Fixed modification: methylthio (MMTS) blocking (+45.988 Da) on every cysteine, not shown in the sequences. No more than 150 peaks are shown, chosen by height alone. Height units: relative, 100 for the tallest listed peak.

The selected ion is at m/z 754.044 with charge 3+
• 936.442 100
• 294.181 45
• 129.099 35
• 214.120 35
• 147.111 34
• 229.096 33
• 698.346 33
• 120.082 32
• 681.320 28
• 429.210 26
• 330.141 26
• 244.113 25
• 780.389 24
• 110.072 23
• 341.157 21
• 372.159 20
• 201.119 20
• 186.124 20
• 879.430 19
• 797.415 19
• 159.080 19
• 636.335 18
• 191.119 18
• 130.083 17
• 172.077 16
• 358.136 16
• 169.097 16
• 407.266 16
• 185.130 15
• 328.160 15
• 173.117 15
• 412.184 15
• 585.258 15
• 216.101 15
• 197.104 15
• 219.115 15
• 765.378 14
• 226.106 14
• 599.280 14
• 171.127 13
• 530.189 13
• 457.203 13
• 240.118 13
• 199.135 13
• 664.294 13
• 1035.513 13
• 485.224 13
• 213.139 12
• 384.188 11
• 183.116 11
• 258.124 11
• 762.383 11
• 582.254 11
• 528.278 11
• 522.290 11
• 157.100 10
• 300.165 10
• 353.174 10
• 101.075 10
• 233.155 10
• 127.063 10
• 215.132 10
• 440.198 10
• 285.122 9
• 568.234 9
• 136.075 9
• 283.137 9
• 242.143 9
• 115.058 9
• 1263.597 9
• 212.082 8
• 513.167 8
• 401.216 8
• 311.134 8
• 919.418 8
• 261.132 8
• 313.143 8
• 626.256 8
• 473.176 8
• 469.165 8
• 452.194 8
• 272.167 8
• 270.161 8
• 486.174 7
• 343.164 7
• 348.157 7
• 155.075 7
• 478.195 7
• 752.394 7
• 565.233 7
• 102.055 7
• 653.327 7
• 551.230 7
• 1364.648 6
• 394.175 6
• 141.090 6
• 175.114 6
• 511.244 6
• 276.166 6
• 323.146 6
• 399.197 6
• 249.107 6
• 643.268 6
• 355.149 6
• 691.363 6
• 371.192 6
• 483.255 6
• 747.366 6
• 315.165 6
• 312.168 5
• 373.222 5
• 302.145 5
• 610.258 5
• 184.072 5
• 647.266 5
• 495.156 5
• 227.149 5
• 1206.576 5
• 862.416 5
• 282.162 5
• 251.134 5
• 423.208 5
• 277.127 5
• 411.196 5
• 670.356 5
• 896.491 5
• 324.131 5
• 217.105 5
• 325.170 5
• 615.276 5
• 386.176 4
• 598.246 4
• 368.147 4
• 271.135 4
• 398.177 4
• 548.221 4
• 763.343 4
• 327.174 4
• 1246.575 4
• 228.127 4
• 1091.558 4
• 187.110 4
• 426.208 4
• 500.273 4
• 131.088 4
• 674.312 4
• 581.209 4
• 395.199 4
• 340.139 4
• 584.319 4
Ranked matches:
1. VNNEQLVVTGGNVGNENDIFK	99%
Elemental formula: C96H154N28O35; Theoretical neutral mass: 2259.1131 Da; Cleavages seen: 18 of 20; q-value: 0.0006
Peaks accounted for:
102.055 imm. E
120.082 imm. F
147.111 y1
186.124 a2
214.120 b2
294.181 y2
300.165 a3
311.134 b3-NH3
315.165 internal VTGG
328.160 b3
330.141 internal TGGN
343.164 internal NDI
358.136 internal NNE
371.192 internal EQL
407.266 y3
429.210 a4
457.203 b4
522.290 y4
568.234 b5-NH3
585.258 b5
636.335 y5
670.356 a6
674.312 y13-NH3²⁺
681.320 b6-NH3
698.346 b6
747.366 y6-H2O
765.378 y6
780.389 b7-NH3
797.415 b7
879.430 y7
896.491 b8
919.418 y8-NH3
936.442 y8
1035.513 y9
1206.576 y11
1246.575 y12-NH3
1263.597 y12
1364.648 y13

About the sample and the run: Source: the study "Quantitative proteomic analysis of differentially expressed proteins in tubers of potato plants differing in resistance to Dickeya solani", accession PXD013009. The sample comes from Solanum tuberosum. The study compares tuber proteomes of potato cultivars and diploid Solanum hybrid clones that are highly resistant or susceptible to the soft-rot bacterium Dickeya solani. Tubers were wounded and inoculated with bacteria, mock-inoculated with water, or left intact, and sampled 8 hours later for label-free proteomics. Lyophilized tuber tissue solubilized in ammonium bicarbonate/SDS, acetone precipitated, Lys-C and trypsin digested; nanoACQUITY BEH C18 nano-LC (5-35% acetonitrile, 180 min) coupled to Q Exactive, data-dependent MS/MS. Conditions of this sample: material: tuber tissue. Proteins were digested with trypsin. The peptides were measured on Q Exactive.